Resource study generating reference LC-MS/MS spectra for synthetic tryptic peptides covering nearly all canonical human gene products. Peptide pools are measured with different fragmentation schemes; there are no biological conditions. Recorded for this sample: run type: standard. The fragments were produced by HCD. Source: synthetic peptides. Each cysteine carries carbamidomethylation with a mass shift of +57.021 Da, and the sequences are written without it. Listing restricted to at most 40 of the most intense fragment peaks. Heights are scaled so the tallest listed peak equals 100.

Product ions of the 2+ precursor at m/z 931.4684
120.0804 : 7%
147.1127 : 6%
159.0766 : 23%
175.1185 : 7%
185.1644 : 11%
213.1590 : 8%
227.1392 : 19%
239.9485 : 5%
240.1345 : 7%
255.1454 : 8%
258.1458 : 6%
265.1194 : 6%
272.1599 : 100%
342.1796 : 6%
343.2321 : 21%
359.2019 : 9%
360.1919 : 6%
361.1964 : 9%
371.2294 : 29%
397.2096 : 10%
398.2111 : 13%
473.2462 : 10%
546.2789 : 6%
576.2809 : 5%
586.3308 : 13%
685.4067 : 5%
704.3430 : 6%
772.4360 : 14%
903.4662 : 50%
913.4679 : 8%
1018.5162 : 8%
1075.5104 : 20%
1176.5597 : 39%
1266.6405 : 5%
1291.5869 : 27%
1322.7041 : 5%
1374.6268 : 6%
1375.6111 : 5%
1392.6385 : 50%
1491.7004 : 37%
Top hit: SALVVTDTGDMSVLNSPR
Confidence: near certain, 99%
Formula: C77H132N22O29S | Calculated monoisotopic mass: 1860.9251 Da | Precursor error: -1.5 ppm | Bonds covered: 15 of 17 | Precursor neutral mass: 1860.922 Da | Order not fixed by the main ion series: S1-A2, S16-P17
Peaks accounted for: {"159.0766": "b2", "175.1185": "y1", "185.1644": "internal LV-CO", "213.1590": "internal LV", "255.1454": "y2-NH3", "272.1599": "b3", "342.1796": "y3-NH3", "343.2321": "a4", "359.2019": "y3", "371.2294": "b4", "473.2462": "y4", "586.3308": "y5", "685.4067": "y6", "772.4360": "y7", "903.4662": "y8", "1018.5162": "y9", "1075.5104": "y10", "1176.5597": "y11", "1291.5869": "y12", "1374.6268": "y13-H2O", "1375.6111": "y13-NH3", "1392.6385": "y13", "1491.7004": "y14"}